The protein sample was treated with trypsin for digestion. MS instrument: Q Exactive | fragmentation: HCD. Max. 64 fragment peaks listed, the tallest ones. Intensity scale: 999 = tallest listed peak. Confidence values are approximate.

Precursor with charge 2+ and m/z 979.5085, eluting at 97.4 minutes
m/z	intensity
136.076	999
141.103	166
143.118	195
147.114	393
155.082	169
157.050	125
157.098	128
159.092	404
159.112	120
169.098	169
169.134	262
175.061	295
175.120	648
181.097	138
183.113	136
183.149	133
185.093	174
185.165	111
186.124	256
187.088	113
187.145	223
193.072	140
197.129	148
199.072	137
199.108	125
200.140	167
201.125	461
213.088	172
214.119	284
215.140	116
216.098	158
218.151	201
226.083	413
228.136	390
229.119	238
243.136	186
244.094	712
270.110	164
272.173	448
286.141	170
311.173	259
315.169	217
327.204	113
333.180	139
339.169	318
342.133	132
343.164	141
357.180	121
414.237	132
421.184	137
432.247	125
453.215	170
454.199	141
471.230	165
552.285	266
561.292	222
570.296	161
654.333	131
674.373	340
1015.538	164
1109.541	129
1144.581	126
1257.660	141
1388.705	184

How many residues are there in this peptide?
The peptide has 17 residues.

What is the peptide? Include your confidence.
ENINVMLENNILEVDAK [0.90]

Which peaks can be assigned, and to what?
147.114 [y1] | 200.140 [y2-H2O] | 201.125 [y2-NH3] | 216.098 [a2] | 218.151 [y2] | 226.083 [b2-H2O] | 244.094 [b2] | 286.141 [internal VDA] | 315.169 [y3-H2O] | 327.204 [internal INV] | 333.180 [y3] | 339.169 [b3-H2O] | 357.180 [b3] | 414.237 [y4-H2O] | 432.247 [y4] | 453.215 [b4-H2O] | 454.199 [b4-NH3] | 552.285 [b5-H2O] | 561.292 [y5] | 570.296 [b5] | 674.373 [y6] | 1015.538 [y9] | 1144.581 [y10] | 1257.660 [y11] | 1388.705 [y12]

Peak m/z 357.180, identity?
At m/z 357.180: b3, corresponding to the first 3 residues (ENI), charge 1+.